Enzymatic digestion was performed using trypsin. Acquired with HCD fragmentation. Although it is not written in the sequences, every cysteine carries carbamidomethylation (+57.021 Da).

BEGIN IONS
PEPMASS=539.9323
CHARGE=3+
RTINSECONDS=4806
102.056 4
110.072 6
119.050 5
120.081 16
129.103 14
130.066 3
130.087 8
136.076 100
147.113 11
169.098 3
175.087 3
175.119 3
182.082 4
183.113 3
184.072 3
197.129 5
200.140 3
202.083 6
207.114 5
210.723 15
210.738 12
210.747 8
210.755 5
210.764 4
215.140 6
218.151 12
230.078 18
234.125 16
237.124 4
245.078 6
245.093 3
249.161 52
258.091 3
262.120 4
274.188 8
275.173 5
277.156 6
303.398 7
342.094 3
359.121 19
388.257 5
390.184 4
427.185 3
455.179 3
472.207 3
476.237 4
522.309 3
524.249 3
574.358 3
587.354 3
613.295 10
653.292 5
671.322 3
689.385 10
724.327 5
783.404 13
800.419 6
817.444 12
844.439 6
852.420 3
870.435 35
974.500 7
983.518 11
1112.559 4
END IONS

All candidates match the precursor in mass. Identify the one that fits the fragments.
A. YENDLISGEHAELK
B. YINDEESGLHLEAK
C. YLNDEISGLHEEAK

C: YLNDEISGLHEEAK. Matches among the b and y ions: 4 for A, 6 for B and 10 for C.

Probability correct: 99%
Explained peaks: Imm-Y = 136.076 | a2 = 249.161 | y8 = 870.435 | internal NDE = 359.121 | internal ND = 230.078 | y1-H2O = 129.103 | y7 = 783.404 | y2 = 218.151 | y9 = 983.518 | y1 = 147.113 | y5 = 613.295 | y1-NH3 = 130.087 | b2 = 277.156 | Imm-H = 110.072 | internal ND-CO = 202.083 | internal DE = 245.078 | y10 = 1112.559 | Imm-E = 102.056 | y4 = 476.237 | y2-H2O = 200.140 | y12^2 = 671.322 | y8-H2O = 852.420 | internal LNDE = 472.207